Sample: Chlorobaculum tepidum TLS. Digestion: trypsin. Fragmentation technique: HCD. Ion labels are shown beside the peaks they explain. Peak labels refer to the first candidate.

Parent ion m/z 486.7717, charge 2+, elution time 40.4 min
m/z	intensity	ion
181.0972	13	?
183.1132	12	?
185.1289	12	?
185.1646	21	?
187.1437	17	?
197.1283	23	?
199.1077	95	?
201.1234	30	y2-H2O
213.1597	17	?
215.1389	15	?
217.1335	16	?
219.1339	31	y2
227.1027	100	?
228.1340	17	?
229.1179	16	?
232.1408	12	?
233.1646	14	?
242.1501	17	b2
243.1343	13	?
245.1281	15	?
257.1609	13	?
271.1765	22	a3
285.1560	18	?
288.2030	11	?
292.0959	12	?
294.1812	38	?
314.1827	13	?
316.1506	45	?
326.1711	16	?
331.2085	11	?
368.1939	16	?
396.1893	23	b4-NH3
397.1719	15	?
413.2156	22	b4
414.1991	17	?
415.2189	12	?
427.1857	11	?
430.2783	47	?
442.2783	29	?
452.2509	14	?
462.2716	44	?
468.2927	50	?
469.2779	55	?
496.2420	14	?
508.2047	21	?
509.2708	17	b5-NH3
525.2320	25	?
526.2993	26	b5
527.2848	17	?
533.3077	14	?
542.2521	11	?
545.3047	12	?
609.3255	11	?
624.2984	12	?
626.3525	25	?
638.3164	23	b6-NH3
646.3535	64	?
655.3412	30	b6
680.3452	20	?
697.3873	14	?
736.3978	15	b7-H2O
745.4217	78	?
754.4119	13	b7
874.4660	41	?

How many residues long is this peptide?
Length: 9 residues.

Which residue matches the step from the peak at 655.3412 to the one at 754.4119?
The residue mass of valine (V) is 99.0684, which matches the gap of 99.0707.

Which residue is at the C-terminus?
S = serine.

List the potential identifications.
LQGNLEVLS
Match probability: 98%

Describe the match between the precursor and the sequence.
From the calculated m/z, 486.7717, an error of +0.1 ppm follows.

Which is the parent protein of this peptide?
Valine--tRNA ligase (valS, Q8KC74), residues 893 to 901.